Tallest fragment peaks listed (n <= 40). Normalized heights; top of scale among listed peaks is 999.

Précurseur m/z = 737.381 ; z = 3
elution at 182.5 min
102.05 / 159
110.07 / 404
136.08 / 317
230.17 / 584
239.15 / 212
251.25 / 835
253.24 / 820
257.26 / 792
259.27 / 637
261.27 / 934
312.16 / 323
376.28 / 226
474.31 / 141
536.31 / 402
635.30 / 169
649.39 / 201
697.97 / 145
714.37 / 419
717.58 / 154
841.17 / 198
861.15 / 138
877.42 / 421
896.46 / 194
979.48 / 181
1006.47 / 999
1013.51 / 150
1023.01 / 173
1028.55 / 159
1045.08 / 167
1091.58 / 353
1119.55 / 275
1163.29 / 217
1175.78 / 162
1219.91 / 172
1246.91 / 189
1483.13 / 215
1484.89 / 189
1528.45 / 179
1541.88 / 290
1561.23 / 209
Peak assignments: immonium E = 102.05, immonium Y = 136.08, cleaved tag = 230.17, int. PVD = 312.16, y1 = 376.28, y2 = 536.31, y3 = 649.39, b4 = 714.37, b5 = 877.42, b6 = 1006.47, y7 = 1091.58, b7 = 1119.55
Proposed peptide: (+229.16)-YTYGYEIPVDMLC(+57.02)K(+229.16)
Assignment confidence: 0.99
Not ruled out: none close
Elemental formula: C96[13C]8H158N18[15N]2O28S2
Theoretical neutral mass: 2209.1205 Da
Share of listed intensity explained: 36%
Backbone bonds with an ion: 7 of 13
From protein: 20S proteasome subunit alpha 1 (MGAL_10B071833, A0A8B6F3A2)
Taxon: Mytilus galloprovincialis
Neutral mass: 2209.121 Da

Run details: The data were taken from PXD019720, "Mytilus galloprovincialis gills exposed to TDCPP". The material is from Mytilus galloprovincialis. Sample conditions: run type: fraction series; material: gills; mixed conditions: control, solvent control (acetone) and TDCPP 10 µg/L at 7 and 28 days; extract: high pH reversed-phase peptide fraction; fraction: fraction 7. Digestion enzyme: trypsin. MS instrument: LTQ Orbitrap Elite.